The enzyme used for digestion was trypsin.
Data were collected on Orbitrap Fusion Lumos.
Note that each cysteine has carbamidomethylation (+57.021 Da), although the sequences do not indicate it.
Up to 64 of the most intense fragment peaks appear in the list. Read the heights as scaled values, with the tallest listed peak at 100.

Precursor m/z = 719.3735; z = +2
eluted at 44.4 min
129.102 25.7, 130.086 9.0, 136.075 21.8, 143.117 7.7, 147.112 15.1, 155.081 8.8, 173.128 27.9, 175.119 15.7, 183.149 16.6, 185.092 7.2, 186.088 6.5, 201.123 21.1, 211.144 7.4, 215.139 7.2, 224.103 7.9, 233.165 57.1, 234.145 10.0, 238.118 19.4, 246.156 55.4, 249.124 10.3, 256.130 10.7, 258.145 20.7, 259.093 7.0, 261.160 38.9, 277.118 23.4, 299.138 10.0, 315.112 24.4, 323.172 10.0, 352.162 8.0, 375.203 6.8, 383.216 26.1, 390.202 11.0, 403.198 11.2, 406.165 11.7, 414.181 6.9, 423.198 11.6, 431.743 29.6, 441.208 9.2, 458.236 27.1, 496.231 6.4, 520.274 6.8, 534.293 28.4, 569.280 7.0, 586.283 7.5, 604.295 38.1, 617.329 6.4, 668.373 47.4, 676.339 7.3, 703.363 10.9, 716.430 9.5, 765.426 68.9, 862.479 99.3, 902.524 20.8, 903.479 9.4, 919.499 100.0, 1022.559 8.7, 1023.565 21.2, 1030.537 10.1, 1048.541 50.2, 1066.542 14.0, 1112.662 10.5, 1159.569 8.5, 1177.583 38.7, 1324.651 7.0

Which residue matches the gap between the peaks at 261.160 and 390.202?
gap=129.042; residue=glutamate (E); residue mass=129.043

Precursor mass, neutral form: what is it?
1436.732 Da, obtained as 2 × (m/z − 1.00728).

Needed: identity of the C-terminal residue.
It is arginine (R).

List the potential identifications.
IFEEGPPPLPDAR
Confidence: secure, 99%

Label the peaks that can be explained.
y1 +R 175.119
y2 +A 246.156
y4 +PD 458.236
y6 +PL 668.373
y7 +P 765.426
y7^2+ 383.216
y8 +P 862.479
y8^2+ 431.743
y9 +G 919.499
y10 +E 1048.541
y11 +E 1177.583
y12 +F 1324.651
b2 +IF 261.160
b3 +E 390.202
y4-NH3 441.208
y10-H2O 1030.537
y11-H2O 1159.569
a2 233.165
internal GP 155.081
internal PL-CO 183.149
internal PL 211.144
internal FE-CO 249.124
internal EE 259.093
internal FE 277.118
internal PPLPD 520.274
internal PPPLPD 617.329